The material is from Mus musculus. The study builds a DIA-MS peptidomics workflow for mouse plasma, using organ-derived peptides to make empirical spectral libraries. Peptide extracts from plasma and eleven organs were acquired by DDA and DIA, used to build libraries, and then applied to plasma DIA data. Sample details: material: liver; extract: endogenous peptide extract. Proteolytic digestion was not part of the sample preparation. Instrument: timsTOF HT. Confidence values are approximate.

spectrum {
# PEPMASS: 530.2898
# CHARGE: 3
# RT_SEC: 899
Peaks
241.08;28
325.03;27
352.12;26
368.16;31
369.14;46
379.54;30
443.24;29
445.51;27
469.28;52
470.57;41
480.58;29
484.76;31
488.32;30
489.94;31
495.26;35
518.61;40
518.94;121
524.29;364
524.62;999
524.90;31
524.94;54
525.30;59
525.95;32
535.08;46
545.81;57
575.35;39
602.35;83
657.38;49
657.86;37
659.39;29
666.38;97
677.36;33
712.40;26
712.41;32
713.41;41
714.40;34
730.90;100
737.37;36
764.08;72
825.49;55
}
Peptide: QEQLHQLHSRLIS, 0.99
Modified residues: none
Chemical formula: C68H113N23O21
Error: -0.4 ppm
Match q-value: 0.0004
Precursor neutral mass: 1587.848 Da
Order not shown by the fragments: H5-Q6, R10-S13
Ions assigned: parent-NH3(3+) = 524.62, parent-H2O(3+) = 524.29, y12(2+) = 730.90, y11(2+) = 666.38, y10(2+) = 602.35, y9(2+) = 545.81, y7 = 825.49, y11-H2O(2+) = 657.38, b3-NH3 = 369.14, y5 = 575.35, y11-NH3(2+) = 657.86, b11-NH3(2+) = 677.36, y6 = 712.41, y4 = 488.32, b2-NH3 = 241.08